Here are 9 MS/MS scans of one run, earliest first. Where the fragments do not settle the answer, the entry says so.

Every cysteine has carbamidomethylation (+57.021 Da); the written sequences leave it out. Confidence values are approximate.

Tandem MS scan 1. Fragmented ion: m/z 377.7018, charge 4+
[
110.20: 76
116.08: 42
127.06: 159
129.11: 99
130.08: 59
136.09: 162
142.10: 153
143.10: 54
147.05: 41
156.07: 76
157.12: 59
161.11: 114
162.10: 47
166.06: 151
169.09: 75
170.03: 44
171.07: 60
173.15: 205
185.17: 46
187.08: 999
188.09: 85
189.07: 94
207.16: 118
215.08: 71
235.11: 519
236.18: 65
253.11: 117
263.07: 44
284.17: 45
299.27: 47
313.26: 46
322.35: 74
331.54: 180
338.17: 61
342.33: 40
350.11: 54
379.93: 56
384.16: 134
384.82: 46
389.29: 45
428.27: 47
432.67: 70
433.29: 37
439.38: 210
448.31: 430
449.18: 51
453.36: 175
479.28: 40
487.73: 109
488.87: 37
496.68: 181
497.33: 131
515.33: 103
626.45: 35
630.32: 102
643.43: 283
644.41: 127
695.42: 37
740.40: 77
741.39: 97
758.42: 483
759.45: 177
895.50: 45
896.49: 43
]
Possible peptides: {"DVTSIPHN[Deamidated]GVRPSK": "very strong"}
Chemical formula: C64H106N20O22
Marked peaks: 331.54 (y3) | 643.43 (y6) | 758.42 (y7) | 379.93 (y7 2+) | 895.50 (y8) | 448.31 (y8 2+) | 439.38 (y8-H2O 2+) | 187.08 (a2) | 110.20 (imm H) | 644.41 (y6 isotope) | 759.45 (y7 isotope)

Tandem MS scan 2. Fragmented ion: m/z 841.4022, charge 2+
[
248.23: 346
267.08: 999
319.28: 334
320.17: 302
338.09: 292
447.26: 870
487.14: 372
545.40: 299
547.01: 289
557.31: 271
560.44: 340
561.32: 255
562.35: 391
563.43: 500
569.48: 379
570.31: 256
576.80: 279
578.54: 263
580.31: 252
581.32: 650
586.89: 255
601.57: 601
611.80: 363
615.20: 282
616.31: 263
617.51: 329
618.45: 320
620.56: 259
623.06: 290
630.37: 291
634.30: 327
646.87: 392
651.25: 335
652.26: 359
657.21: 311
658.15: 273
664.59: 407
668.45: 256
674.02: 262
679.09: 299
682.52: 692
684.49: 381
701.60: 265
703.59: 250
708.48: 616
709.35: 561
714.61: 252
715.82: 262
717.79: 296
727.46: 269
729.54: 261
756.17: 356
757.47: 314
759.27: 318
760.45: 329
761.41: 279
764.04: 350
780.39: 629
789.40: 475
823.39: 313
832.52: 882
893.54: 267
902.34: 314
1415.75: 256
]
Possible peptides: no confident match

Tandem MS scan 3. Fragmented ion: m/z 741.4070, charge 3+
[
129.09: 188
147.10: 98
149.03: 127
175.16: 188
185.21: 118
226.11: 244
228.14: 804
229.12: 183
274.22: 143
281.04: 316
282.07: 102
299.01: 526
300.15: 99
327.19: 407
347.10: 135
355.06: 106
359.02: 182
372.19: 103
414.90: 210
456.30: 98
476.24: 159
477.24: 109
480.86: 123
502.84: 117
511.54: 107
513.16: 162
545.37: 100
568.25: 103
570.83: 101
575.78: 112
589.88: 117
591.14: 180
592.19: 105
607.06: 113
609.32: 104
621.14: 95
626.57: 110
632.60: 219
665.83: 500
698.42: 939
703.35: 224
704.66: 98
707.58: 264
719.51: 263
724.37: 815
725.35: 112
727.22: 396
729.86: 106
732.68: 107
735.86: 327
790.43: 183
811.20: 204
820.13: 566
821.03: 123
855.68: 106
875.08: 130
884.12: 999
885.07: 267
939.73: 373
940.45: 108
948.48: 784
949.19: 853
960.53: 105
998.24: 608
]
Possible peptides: {"[Carbamyl]-ALVEGAPKPVKEGIAKDEAEK": "moderate"}
Marked peaks: 147.10 (y1) | 347.10 (y3) | 476.24 (y4) | 591.14 (y5) | 719.51 (y6) | 790.43 (y7) | 960.53 (y9) | 480.86 (y9 2+) | 545.37 (y10 2+) | 609.32 (y11 2+) | 707.58 (y13 2+) | 820.13 (y15 2+) | 855.68 (y16 2+) | 570.83 (y16 3+) | 884.12 (y17 2+) | 589.88 (y17 3+) | 948.48 (y18 2+) | 998.24 (y19 2+) | 665.83 (y19 3+) | 228.14 (b2) | 327.19 (b3) | 456.30 (b4) | 513.16 (b5) | 129.09 (y1-H2O)

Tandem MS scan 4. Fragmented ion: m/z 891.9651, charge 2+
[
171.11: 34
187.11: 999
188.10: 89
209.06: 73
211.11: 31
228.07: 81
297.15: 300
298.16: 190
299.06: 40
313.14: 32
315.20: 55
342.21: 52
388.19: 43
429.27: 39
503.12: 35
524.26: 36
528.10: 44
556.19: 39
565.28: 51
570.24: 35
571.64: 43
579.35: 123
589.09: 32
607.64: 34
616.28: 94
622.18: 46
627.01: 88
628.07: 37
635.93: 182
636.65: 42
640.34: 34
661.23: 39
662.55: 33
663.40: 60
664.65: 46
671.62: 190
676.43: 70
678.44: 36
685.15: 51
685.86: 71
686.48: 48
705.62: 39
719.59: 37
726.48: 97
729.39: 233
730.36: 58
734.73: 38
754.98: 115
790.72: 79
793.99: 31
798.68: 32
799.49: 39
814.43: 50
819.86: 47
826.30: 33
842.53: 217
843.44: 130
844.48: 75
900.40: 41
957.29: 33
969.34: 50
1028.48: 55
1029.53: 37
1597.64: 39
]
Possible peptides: {"ACRDLLLGQ[Deamidated]QGGVVQPA": "weak"}
Marked peaks: 187.11 (y2) | 315.20 (y3) | 570.24 (y6) | 388.19 (b3) | 503.12 (b4) | 616.28 (b5) | 729.39 (b6) | 842.53 (b7) | 1028.48 (b9) | 635.93 (b12 2+) | 297.15 (y3-H2O) | 627.01 (b12-H2O 2+) | 814.43 (a7) | 730.36 (b6 isotope) | 843.44 (b7 isotope) | 1029.53 (b9 isotope)

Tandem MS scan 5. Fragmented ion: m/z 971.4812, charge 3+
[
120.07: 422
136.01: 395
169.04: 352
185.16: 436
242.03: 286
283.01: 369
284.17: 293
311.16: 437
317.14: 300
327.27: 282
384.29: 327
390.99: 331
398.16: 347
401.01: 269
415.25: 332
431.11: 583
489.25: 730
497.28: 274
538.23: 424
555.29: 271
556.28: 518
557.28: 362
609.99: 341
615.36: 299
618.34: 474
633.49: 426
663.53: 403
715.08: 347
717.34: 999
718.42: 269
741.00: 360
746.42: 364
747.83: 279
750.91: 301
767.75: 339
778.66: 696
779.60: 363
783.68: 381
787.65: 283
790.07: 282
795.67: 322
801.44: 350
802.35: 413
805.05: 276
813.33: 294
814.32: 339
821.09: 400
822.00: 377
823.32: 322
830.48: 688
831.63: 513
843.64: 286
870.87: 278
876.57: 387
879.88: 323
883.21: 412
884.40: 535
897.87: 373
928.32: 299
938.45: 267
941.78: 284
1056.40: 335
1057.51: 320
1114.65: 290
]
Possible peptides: {"AIAQATPM[Oxidation]ADPSVSPVNMGNLIVEGDAAR isolated at M+1": "strong"}
Chemical formula: C122H203N35O43S2
Marked peaks: 317.14 (y3) | 489.25 (y5) | 618.34 (y6) | 717.34 (y7) | 830.48 (y8) | 1114.65 (y11) | 778.66 (y15 2+) | 1056.40 (y21 2+) | 185.16 (b2) | 384.29 (b4) | 556.28 (b6) | 327.27 (b7 2+) | 401.01 (b8 2+) | 928.32 (b19 2+) | 718.42 (y7 isotope)

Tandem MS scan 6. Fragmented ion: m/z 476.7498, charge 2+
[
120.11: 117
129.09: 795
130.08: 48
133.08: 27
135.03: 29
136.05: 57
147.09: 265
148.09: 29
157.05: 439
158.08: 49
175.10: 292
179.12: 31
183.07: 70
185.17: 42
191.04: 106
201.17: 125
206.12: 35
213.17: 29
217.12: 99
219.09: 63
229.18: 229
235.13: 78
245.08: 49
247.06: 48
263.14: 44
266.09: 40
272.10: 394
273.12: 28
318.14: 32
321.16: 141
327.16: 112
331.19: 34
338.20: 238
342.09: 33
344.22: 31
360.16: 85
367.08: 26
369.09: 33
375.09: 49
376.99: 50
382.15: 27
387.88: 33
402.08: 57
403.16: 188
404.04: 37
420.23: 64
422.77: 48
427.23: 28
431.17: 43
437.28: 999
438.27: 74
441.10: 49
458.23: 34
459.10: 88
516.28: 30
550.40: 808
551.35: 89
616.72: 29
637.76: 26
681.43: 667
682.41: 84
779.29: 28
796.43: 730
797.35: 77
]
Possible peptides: {"[Carbamyl]-LDMIVYR": "strong"}
Chemical formula: C42H69N11O12S
Marked peaks: 175.10 (y1) | 338.20 (y2) | 437.28 (y3) | 550.40 (y4) | 681.43 (y5) | 796.43 (y6) | 157.05 (b1) | 272.10 (b2) | 403.16 (b3) | 516.28 (b4) | 321.16 (y2-NH3) | 420.23 (y3-NH3) | 129.09 (a1) | 375.09 (a3) | 136.05 (imm Y) | 404.04 (b3 isotope) | 438.27 (y3 isotope) | 551.35 (y4 isotope) | 682.41 (y5 isotope) | 797.35 (y6 isotope)

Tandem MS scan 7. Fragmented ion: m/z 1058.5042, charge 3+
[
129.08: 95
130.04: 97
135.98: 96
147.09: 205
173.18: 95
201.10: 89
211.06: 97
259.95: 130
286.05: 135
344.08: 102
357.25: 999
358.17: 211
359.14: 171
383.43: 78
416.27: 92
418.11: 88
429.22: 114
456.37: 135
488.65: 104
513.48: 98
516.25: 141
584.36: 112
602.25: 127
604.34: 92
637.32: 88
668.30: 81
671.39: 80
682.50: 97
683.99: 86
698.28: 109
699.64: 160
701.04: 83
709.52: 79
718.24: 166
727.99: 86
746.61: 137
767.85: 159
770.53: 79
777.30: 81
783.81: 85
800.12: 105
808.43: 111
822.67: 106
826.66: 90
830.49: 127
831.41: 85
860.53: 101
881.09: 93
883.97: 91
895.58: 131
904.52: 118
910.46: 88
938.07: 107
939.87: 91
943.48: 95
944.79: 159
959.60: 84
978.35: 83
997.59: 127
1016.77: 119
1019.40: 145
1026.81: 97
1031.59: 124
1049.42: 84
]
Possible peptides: {"VTSDITESNGSSSMATVCGGSLSLMDAGVPLK isolated at M+2": "strong"}
Chemical formula: C129H219N35O51S3
Marked peaks: 147.09 (y1) | 357.25 (y3) | 456.37 (y4) | 513.48 (y5) | 584.36 (y6) | 830.49 (y8) | 943.48 (y9) | 997.59 (y20 2+) | 201.10 (b2) | 516.25 (b5) | 129.08 (y1-H2O) | 130.04 (y1-NH3) | 173.18 (a2) | 358.17 (y3 isotope) | 831.41 (y8 isotope)

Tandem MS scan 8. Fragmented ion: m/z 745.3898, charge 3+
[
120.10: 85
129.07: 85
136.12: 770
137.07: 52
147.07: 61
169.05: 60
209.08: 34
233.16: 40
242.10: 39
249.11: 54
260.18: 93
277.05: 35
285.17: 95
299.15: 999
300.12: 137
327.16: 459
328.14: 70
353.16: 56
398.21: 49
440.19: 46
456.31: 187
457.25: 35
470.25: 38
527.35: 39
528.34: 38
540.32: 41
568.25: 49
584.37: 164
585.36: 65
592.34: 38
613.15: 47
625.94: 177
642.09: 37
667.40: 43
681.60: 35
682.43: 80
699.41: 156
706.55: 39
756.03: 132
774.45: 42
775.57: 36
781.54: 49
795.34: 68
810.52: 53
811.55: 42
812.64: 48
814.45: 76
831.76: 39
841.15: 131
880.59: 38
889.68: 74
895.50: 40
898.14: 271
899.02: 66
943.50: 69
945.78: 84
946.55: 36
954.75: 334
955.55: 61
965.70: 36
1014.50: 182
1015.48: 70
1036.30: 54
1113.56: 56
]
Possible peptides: {"YYLNGIFLHVAEDN[Deamidated]GAPVLK": "strong"}
Chemical formula: C105H156N24O30
Marked peaks: 147.07 (y1) | 260.18 (y2) | 456.31 (y4) | 527.35 (y5) | 584.37 (y6) | 699.41 (y7) | 814.45 (y8) | 943.50 (y9) | 1014.50 (y10) | 1113.56 (y11) | 625.94 (y12 2+) | 682.43 (y13 2+) | 756.03 (y14 2+) | 812.64 (y15 2+) | 841.15 (y16 2+) | 898.14 (y17 2+) | 954.75 (y18 2+) | 327.16 (b2) | 440.19 (b3) | 129.07 (y1-H2O) | 945.78 (y18-H2O 2+) | 299.15 (a2) | 120.10 (imm F) | 136.12 (imm Y) | 457.25 (y4 isotope) | 585.36 (y6 isotope) | 1015.48 (y10 isotope)

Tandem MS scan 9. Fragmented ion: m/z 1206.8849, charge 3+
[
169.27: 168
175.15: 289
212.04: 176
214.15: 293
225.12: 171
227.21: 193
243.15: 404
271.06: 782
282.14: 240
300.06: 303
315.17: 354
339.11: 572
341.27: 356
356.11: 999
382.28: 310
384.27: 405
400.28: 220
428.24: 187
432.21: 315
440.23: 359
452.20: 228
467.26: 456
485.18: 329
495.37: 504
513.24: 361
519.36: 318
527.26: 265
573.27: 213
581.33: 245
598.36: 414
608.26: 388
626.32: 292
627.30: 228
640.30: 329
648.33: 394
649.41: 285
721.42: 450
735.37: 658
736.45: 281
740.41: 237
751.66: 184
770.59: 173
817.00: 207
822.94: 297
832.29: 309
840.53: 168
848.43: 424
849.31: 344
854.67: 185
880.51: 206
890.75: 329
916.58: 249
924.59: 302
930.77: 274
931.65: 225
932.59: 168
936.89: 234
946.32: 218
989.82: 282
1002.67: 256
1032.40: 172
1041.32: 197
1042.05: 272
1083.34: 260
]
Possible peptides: {"GGVGIELIMDDVPQREEGMTAYEM[Oxidation]MLSESQER isolated at M+2": "very weak", "GGVGIELIMDDVPQREEGMTAYEMM[Oxidation]LSESQER isolated at M+2": "very weak", "GGVGIELIMDDVPQREEGM[Oxidation]TAYEMMLSESQER isolated at M+2": "very weak", "GGVGIELIM[Oxidation]DDVPQREEGMTAYEMMLSESQER isolated at M+2": "very weak"}
Positional isomers that this scan does not fully resolve.
Marked peaks for the first candidate: 175.15 (y1) | 432.21 (y3) | 519.36 (y4) | 648.33 (y5) | 735.37 (y6) | 848.43 (y7) | 916.58 (y23 3+) | 214.15 (b3) | 271.06 (b4) | 384.27 (b5) | 513.24 (b6) | 626.32 (b7) | 721.42 (b8-H2O) | 736.45 (y6 isotope)

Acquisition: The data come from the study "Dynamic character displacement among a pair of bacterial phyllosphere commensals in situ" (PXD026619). Species in the dataset: Rhizobium sp. Leaf68 and Sphingomonas sp. Leaf257. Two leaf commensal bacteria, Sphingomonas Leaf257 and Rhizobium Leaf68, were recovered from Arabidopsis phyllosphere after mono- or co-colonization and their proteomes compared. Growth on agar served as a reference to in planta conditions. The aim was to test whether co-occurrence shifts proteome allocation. Cleaved with trypsin. Data were collected with HCD fragmentation on Orbitrap Fusion. The fragment scans are low resolution (about ±0.5 m/z).